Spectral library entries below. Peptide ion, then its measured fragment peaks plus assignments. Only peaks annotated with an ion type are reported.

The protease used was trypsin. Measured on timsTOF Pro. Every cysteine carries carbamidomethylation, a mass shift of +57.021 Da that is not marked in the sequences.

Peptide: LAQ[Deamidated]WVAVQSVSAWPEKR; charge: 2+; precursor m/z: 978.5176
- picco 303.209: 5 y2+
- picco 500.243: 11 b4+
- picco 529.306: 19 y4+
- picco 571.320: 8 a5+
- picco 599.327: 5 b5+
- picco 670.353: 5 b6+
- picco 769.417: 4 b7+
- picco 786.428: 17 y6+
- picco 873.461: 7 y7+
- picco 913.472: 4 y16-NH3++
- picco 972.530: 7 y8+
- picco 1187.601: 6 y10+
- picco 1642.882: 9 y14+
- picco 1956.029: 100 precursor+
Posterior probability: 95%